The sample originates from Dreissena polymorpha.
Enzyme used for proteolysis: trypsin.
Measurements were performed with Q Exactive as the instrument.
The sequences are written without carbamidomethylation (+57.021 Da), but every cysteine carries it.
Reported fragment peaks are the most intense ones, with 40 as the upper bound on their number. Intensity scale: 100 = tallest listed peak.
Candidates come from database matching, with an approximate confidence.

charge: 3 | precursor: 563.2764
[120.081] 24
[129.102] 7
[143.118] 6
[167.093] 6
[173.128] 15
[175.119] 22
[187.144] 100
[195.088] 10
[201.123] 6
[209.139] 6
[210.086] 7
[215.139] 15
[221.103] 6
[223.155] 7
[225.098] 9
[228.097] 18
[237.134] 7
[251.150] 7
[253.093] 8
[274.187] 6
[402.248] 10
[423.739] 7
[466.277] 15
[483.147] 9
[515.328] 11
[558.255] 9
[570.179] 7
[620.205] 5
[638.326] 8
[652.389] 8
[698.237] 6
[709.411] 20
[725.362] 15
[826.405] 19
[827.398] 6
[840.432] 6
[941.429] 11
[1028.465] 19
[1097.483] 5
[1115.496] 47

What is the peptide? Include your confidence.
TLGTSISSDTSGDYKR (confidence 0.99)

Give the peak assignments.
y(1) at 175.12; y(3) at 466.28; y(5) at 638.33; y(6) at 725.36; y(7) at 826.41; y(8) at 941.43; y(9) at 1028.47; y(10) at 1115.50; y(10)++ at 558.26; b(2) at 215.14; y(10)-H2O at 1097.48; a(2) at 187.14; int SI-CO at 173.13; int SI at 201.12

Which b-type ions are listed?
b2.

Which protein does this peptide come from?
Annexin (DPMN_036687, A0A9D4RP24), residues 308 to 323.

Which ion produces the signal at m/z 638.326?
The ion y(5) accounts for m/z 638.326: the last 5 residues (GDYKR), charge 1+.